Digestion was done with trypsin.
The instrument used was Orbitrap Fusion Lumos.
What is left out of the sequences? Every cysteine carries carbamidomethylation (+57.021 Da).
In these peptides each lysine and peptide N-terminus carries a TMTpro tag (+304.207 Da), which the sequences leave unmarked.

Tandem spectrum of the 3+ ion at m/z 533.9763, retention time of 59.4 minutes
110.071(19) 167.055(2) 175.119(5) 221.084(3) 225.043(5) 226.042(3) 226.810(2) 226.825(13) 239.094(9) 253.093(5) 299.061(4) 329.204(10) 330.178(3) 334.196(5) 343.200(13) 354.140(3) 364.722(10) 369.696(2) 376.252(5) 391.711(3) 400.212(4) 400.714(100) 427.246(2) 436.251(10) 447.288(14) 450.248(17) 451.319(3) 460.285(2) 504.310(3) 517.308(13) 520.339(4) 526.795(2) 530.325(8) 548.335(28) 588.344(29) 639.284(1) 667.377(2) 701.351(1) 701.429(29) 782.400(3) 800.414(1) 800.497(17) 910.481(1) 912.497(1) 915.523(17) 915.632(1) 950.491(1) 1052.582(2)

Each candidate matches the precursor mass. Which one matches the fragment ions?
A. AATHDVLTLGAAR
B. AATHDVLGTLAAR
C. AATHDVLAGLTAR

The answer is C, AATHDVLAGLTAR.

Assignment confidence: 0.99
Fragment assignments: 110.07 is Imm-H, 175.12 is y1, 253.09 is int(HD), 330.18 is y3-NH3, 334.20 is b4-H2O^2, 343.20 is b4^2, 354.14 is int(THD), 376.25 is b1, 391.71 is b5-H2O^2, 400.71 is b5^2, 447.29 is b2, 450.25 is b6^2, 460.29 is y4, 517.31 is y5, 520.34 is a3, 526.80 is y10^2, 530.33 is b3-H2O, 548.34 is b3, 588.34 is y6, 667.38 is b4-H2O, 701.43 is y7, 800.41 is b5, 800.50 is y8, 915.52 is y9, 1052.58 is y10